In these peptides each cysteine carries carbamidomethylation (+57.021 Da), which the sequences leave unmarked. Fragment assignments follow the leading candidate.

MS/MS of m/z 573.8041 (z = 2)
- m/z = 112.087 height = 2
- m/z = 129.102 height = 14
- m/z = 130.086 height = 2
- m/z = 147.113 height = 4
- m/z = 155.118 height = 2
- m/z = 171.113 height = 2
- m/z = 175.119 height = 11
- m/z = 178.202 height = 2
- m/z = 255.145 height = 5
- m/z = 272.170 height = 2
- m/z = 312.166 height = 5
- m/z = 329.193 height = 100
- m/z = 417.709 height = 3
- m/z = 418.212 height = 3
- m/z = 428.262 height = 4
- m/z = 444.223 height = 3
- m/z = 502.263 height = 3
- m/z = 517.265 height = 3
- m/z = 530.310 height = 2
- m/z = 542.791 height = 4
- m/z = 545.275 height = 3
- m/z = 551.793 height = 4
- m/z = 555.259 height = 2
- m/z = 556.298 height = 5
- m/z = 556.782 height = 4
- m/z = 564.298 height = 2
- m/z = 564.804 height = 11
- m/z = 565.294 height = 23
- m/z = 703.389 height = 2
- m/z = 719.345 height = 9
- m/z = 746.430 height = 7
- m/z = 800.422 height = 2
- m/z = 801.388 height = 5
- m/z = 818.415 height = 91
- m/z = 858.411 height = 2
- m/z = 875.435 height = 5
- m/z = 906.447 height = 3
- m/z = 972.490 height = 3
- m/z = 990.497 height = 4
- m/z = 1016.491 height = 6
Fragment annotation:
175.119: y1 +R
272.170: y2 +P
329.193: y3 +G
444.223: y4 +D
719.345: y6 +FQ
517.265: y9++ +GTR
171.113: b2 +LG
428.262: b4 +TR
703.389: b6 +FQ
818.415: b7 +D
875.435: b8 +G
972.490: b9 +P
255.145: y2-NH3
312.166: y3-NH3
1016.491: y9-NH3
801.388: b7-NH3
858.411: b8-NH3
564.804: prec-H2O++
565.294: prec-NH3++
112.087: imm R-NH3
ID: LGTRFQDGPR (99%)
Modified residues: none | Precursor mass error: -0.4 ppm | Neutral mass: 1145.594 Da | Residues whose order the peaks leave open: T3-R4, F5-Q6

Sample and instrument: Sample conditions: run type: standard. Fragmented using HCD. No biological sample was used; the peptides were synthesised.